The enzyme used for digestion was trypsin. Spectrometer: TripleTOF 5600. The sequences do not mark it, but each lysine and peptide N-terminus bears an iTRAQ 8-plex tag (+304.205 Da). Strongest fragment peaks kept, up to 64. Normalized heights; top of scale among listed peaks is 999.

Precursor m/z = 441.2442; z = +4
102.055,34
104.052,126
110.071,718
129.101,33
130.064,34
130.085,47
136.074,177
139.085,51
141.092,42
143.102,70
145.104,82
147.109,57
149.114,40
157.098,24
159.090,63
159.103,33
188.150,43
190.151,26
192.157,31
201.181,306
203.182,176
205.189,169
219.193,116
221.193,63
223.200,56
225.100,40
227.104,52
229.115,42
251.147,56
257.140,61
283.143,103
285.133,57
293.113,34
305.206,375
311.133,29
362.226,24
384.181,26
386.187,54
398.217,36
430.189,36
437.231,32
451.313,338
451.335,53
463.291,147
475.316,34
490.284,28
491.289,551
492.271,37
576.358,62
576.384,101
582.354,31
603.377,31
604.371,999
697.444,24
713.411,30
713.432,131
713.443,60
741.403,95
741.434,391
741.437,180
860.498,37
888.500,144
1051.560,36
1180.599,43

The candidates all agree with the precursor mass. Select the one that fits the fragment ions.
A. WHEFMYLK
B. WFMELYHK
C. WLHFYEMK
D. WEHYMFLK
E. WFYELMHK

C; WLHFYEMK.

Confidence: 0.99
Ions assigned: y1 at 451.313, y2 at 582.354, b1 at 491.289, b2 at 604.371, b3 at 741.434, b4 at 888.500, b5 at 1051.560, b6 at 1180.599, a1 at 463.291, a3 at 713.443, a4 at 860.498, internal-LH at 251.147, internal-HF-CO at 257.140, internal-HF at 285.133, internal-YE at 293.113, internal-LHF at 398.217, Imm-E at 102.055, Imm-M at 104.052, Imm-H at 110.071, Imm-Y at 136.074, Imm-W at 159.090